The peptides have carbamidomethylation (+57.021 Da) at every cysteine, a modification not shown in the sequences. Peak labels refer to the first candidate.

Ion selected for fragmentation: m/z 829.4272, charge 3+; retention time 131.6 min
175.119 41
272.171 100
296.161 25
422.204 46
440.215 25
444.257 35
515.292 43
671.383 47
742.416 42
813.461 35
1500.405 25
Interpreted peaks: y1 (175.119); y4 (444.257); y5 (515.292); y7 (671.383); y8 (742.416); y9 (813.461); b3 (296.161); b5 (440.215); b5-H2O (422.204)
Peptide matches:
1) [Gln->pyro-Glu]-QALSGIFGSSAAASEVLTAAGVAPTAR [90%]
Calculated mass: 2485.2813 Da | Precursor mass error: -8.6 ppm | Intensity explained: 73% | Bond coverage: 8 of 26 | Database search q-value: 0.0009 | Neutral mass: 2485.260 Da | Residues whose order the peaks leave open: Q1-L3, S4-G5, I6-T18, G21-V22, P24-A26

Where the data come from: Sample from Microbacterium sp. The sample: strain: HG3. Protein cleavage by trypsin. The measurements were made on Q Exactive HF.